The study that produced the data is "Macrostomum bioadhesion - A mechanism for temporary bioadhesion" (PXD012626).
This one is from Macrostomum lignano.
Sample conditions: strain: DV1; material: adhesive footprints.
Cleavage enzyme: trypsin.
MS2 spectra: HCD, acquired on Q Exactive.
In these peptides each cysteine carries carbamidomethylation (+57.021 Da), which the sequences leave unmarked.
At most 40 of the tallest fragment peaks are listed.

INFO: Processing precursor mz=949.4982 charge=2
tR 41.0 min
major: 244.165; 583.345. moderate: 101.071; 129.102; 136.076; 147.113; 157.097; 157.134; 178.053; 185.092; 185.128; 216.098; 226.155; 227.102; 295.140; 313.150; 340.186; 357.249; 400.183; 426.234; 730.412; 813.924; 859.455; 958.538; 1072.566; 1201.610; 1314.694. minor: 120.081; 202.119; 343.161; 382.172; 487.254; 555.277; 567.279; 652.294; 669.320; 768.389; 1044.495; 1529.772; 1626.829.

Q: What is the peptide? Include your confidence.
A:
  ALSPSQLENVEFPELPK 0.99

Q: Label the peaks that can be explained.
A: 244.165 (y2) | 583.345 (y5) | 185.128 (b2) | 313.150 (PSQ internal) | 730.412 (y6) | 859.455 (y7) | 1201.610 (y10) | 157.134 (a2) | 1072.566 (y9) | 340.186 (PEL internal) | 226.155 (y2-H2O) | 1314.694 (y11) | 295.140 (PSQ-H2O internal) | 227.102 (PE internal) | 813.924 (y14^2) | 129.102 (y1-H2O) | 357.249 (y3) | 147.113 (y1) | 101.071 (Q immonium) | 426.234 (PSQL internal) | 185.092 (SP internal) | 157.097 (SP-CO internal) | 400.183 (SPSQ internal) | 216.098 (SQ internal) | 555.277 (PSQLE internal) | 1529.772 (y13) | 1626.829 (y14) | 669.320 (PSQLEN internal) | 567.279 (b6-NH3) | 120.081 (F immonium) | 487.254 (FPEL internal) | 343.161 (ENV internal)

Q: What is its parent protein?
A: Adhesion protein 2 (A0A411ACY6), residues 7447 to 7463 (shared; other genes: 12).

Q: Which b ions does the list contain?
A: b2.